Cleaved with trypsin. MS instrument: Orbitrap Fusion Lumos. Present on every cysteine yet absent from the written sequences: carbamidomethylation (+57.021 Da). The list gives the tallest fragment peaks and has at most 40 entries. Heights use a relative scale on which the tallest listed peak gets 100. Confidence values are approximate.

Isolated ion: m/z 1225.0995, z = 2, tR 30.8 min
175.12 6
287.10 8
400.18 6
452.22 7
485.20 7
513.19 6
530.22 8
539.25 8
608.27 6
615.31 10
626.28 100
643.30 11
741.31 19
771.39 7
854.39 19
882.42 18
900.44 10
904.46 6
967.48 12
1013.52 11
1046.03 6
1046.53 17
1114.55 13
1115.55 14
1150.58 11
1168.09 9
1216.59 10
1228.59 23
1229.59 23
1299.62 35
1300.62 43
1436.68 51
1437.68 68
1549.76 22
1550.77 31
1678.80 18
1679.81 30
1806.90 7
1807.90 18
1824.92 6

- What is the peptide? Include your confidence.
  1. DKDGNLKEIHANFIIDSSGYGR - confident

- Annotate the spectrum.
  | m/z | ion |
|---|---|
| 626.28 | y6 |
| 1437.68 | y13 isotope |
| 1436.68 | y13 |
| 1300.62 | y12 isotope |
| 1299.62 | y12 |
| 1550.77 | y14 isotope |
| 1679.81 | y15 isotope |
| 1229.59 | y11 isotope |
| 1228.59 | y11 |
| 1549.76 | y14 |
| 741.31 | y7 |
| 854.39 | y8 |
| 1678.80 | y15 |
| 882.42 | b8-H2O |
| 1115.55 | y10 isotope |
| 1114.55 | y10 |
| 967.48 | y9 |
| 643.30 | b6 |
| 1150.58 | b10 |
| 1013.52 | b9 |
| 1216.59 | parent-NH3(2+) |
| 615.31 | a6 |
| 900.44 | b8 |
| 539.25 | y5 |
| 530.22 | b5 |
| 287.10 | internal-DGN |
| 452.22 | y4 |
| 771.39 | b7 |
| 1806.90 | y16 |
| 175.12 | y1 |
| 400.18 | internal-DGNL |
| 608.27 | y6-H2O |
| 513.19 | b5-NH3 |
| 1046.03 | y19(2+) |

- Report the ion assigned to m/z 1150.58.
  Ion b10 is the peak at m/z 1150.58: the first 10 residues (DKDGNLKEIH), charge 1+.

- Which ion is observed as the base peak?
  The signal at m/z 626.28 corresponds to y6, namely the last 6 residues (SSGYGR), charge 1+.

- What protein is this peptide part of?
  Tryptophan halogenase (Fjoh_1110, A5FKY4), residues 145 to 166.

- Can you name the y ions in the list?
  y1, y4, y5, y6, y7, y8, y9, y10, y11, y12, y13, y14, y15, y16 and y19.